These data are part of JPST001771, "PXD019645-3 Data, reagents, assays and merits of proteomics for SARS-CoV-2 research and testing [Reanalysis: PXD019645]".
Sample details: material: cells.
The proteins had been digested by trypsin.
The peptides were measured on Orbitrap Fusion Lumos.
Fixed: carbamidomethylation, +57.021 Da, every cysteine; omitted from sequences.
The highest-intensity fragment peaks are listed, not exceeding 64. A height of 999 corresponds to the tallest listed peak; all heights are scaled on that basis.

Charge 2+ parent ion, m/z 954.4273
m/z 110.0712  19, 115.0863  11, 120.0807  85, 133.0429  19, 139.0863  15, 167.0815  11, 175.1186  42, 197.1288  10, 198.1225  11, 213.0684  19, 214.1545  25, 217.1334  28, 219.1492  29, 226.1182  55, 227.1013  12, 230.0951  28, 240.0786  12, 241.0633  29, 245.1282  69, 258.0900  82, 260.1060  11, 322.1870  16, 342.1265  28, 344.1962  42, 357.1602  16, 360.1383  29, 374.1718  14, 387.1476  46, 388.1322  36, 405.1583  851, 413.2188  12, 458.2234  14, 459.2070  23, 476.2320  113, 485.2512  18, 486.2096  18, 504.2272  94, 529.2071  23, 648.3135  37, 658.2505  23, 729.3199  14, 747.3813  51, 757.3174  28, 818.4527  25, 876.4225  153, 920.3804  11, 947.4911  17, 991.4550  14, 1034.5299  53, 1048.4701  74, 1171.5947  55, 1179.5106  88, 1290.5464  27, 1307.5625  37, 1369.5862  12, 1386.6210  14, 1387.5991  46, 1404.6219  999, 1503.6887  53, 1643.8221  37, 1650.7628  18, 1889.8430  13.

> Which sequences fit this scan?
CPFVPQMGDEVYYFR
Match probability: 0.99

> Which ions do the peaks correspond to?
1404.6219: y11+
405.1583: b3+
876.4225: y6+
476.2320: a4+
504.2272: b4+
1179.5106: y9+
120.0807: imm. F
258.0900: b2+
1048.4701: y8+
245.1282: internal PF
226.1182: internal PQ
1503.6887: y12+
747.3813: y5+
387.1476: b3-H2O+
1387.5991: y11-NH3+
175.1186: y1+
344.1962: internal PFV
1307.5625: y10+
648.3135: y4+
217.1334: internal PF-CO
230.0951: a2+
1290.5464: y10-NH3+
529.2071: internal PQMGD
658.2505: internal PQMGDE
133.0429: a1+
485.2512: y3+
1650.7628: y13+
322.1870: y2+
357.1602: internal PQM
1386.6210: y11-H2O+
991.4550: y7+
240.0786: b2-H2O+
260.1060: internal QM
198.1225: internal PQ-CO
197.1288: internal VP

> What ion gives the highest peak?
Assignment for m/z 1404.6219: y11+, i.e. the last 11 residues (PQMGDEVYYFR), charge 1+.